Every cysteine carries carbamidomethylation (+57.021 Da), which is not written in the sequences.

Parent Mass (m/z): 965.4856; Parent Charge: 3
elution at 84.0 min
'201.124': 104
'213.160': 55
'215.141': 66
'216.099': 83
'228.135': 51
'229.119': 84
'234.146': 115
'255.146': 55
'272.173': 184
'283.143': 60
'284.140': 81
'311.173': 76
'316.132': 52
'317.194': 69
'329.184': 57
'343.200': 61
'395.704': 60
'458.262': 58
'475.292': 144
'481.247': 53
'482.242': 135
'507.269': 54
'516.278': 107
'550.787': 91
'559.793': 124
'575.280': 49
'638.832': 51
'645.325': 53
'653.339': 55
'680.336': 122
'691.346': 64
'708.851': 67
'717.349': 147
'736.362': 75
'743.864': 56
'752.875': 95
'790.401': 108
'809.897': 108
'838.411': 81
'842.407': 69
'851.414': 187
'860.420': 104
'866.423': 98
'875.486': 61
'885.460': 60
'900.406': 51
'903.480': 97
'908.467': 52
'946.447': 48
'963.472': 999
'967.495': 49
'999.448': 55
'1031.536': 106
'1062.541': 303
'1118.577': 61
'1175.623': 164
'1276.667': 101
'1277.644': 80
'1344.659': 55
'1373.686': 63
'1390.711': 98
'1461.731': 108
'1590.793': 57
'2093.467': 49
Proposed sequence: EVGRPNHLQSWEANTIVPWYAEAAR [0.70]; or EVGRPNHIQSWEANTIVPWYAEAAR [0.30]
Explained peaks under the best match: 201.124 is a(2), 213.160 is internal-IV, 215.141 is internal-TI, 216.099 is internal-QS, 229.119 is b(2), 284.140 is internal-PW, 311.173 is internal-LQS-18, 316.132 is internal-WE, 317.194 is y(3), 329.184 is internal-LQS, 395.704 is b(7)^2+, 482.242 is y(8)^2+, 507.269 is b(9)-18^2+, 516.278 is b(9)^2+, 550.787 is b(10)-18^2+, 559.793 is b(10)^2+, 638.832 is y(11)^2+, 653.339 is b(6), 680.336 is y(6), 717.349 is b(12)^2+, 743.864 is b(13)-18^2+, 752.875 is b(13)^2+, 790.401 is b(7), 809.897 is b(14)^2+, 851.414 is b(15)-18^2+, 860.420 is b(15)^2+, 866.423 is y(7), 875.486 is a(8), 885.460 is b(8)-18, 903.480 is b(8), 946.447 is y(8)-17, 963.472 is y(8), 1031.536 is b(9), 1062.541 is y(9), 1118.577 is b(10), 1175.623 is y(10), 1276.667 is y(11), 1373.686 is y(12)-17, 1390.711 is y(12), 1461.731 is y(13), 1590.793 is y(14)

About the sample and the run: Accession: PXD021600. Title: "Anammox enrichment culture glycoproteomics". The study covers Candidatus Kuenenia stuttgartensis and Candidatus Brocadia sapporoensis. Recorded for this sample: material: enrichment culture biomass. Digestion protease: trypsin. Instrument used: Q Exactive. Fragmentation used: HCD.